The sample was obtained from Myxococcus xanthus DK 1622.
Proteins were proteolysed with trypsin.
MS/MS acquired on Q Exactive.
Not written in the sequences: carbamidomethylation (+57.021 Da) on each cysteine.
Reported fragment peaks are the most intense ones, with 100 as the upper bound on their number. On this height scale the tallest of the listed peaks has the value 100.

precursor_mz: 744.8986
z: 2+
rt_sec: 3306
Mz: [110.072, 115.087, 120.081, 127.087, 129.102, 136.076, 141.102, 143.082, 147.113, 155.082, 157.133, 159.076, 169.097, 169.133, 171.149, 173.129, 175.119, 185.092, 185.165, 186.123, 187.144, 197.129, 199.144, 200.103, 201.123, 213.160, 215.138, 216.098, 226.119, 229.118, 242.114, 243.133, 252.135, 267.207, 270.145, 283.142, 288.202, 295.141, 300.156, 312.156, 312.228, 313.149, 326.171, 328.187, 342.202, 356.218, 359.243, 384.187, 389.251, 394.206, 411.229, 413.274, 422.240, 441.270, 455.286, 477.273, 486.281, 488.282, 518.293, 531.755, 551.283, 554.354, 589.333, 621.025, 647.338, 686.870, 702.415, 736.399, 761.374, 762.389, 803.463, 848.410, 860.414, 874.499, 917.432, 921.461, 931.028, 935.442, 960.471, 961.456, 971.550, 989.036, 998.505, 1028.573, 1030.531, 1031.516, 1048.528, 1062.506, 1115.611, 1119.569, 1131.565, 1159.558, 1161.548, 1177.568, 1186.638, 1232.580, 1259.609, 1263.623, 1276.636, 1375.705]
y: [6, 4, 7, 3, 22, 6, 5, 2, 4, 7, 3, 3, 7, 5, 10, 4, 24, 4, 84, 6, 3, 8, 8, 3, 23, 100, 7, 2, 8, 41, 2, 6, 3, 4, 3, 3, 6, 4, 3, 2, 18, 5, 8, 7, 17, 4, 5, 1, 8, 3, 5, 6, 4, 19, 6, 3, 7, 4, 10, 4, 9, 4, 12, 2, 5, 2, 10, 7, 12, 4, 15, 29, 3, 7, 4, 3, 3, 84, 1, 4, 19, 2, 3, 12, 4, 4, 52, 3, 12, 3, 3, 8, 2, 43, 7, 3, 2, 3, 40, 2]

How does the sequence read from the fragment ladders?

The precursor appears at m/z 744.8986 with charge 2+; its neutral mass is 1487.783 Da.

y series, C-terminal end first, starting from the mass of water plus a proton (19.018):
y1 175.119: +156.101 = R
y2 288.202: +113.083 = L/I
y3 389.251: +101.049 = T
y4 518.293: +129.042 = E
y5 647.338: +129.045 = E
y6 761.374: +114.036 = N
y7 848.410: +87.036 = S
y8 935.442: +87.032 = S
y9 1048.528: +113.086 = L/I
y10 1177.568: +129.040 = E
y11 1276.636: +99.068 = V
y12 1375.705: +99.069 = V
From the end of the y ladder to the whole peptide (MH+): 113.08 = L/I

b ions read from the N-terminal end; the starting point is a proton (1.007):
b2 213.160: +212.153 = tentatively L/I + V, order unknown
b3 312.228: +99.068 = V
b4 441.270: +129.042 = E
b5 554.354: +113.084 = L/I

Record: peptide LVVELSSNEETLR, matched; mass 1487.783 Da, calculated. Caveat: nothing in these steps tells L from I.

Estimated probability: 0.99
Annotation: y1 (175.119); y2 (288.202); y3 (389.251); y4 (518.293); y5 (647.338); y6 (761.374); y7 (848.410); y8 (935.442); y9 (1048.528); y10 (1177.568); y11 (1276.636); y12 (1375.705); b2 (213.160); b3 (312.228); b4 (441.270); b5 (554.354); y8-H2O (917.432); y10-H2O (1159.558); y11-NH3 (1259.609); a2 (185.165); a4 (413.274); int(VV-CO) (171.149); int(LS-CO) (173.129); int(TL-CO) (187.144); int(TL-H2O) (197.129); int(VV) (199.144); int(LS) (201.123); int(TL) (215.138); int(VE) (229.118); int(EL) (243.133); int(VVE) (328.187); int(VEL) (342.202)